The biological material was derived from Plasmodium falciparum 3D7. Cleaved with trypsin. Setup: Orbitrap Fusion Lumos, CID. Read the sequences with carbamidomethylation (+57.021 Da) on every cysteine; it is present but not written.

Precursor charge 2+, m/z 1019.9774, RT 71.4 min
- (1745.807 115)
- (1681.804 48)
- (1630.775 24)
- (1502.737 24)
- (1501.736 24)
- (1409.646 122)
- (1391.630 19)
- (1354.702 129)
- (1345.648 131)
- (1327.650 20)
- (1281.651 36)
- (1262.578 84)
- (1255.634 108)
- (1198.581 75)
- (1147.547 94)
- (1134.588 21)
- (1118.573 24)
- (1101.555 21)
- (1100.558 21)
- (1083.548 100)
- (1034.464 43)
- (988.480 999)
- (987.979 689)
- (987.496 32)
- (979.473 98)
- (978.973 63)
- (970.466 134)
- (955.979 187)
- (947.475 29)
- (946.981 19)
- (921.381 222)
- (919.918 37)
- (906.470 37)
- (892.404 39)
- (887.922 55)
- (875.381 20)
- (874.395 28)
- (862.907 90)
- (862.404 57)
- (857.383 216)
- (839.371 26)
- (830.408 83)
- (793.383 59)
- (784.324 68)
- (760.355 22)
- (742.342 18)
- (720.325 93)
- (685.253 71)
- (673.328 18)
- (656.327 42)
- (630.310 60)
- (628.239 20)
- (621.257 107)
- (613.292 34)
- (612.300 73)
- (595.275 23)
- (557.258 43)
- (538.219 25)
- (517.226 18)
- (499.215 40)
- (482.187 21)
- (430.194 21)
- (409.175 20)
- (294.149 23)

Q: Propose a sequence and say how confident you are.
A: SIDSNIFDLLHVM(+15.99)EDM(+15.99)K - 0.99

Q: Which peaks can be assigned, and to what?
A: 294.149 is y2, 409.175 is y3, 538.219 is y4, 685.253 is y5, 784.324 is y6, 921.381 is y7, 1034.464 is y8, 1147.547 is y9, 1262.578 is y10, 1409.646 is y11, 862.404 is y14++, 919.918 is y15++, 517.226 is b5, 630.310 is b6, 892.404 is b8, 1118.573 is b10, 1255.634 is b11, 1354.702 is b12, 1501.736 is b13, 1630.775 is b14, 1745.807 is b15, 621.257 is y5-CH4SO, 720.325 is y6-CH4SO, 857.383 is y7-CH4SO, 970.466 is y8-CH4SO, 1083.548 is y9-CH4SO, 1198.581 is y10-CH4SO, 1345.648 is y11-CH4SO, 1391.630 is y11-H2O, 830.408 is y14-CH4SO++, 887.922 is y15-CH4SO++, 499.215 is b5-H2O, 612.300 is b6-H2O, 760.355 is b7-NH3, 874.395 is b8-H2O, 875.381 is b8-NH3, 1100.558 is b10-H2O, 1101.555 is b10-NH3, 1681.804 is b15-CH4SO, 987.979 is p-CH4SO++, 430.194 is internal IDSN, 862.907 is y14++ isotope, 988.480 is p-CH4SO++ isotope, 1502.737 is b13 isotope

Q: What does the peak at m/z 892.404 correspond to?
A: At m/z 892.404 the ion is b8, which denotes the first 8 residues (SIDSNIFD), charge 1+.

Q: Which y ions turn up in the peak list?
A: y2, y3, y4, y5, y6, y7, y8, y9, y10, y11, y14 and y15.

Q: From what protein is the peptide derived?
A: Merozoite surface protein MSA180 (PF3D7_1014100, Q8IJQ4), residues 534 to 550.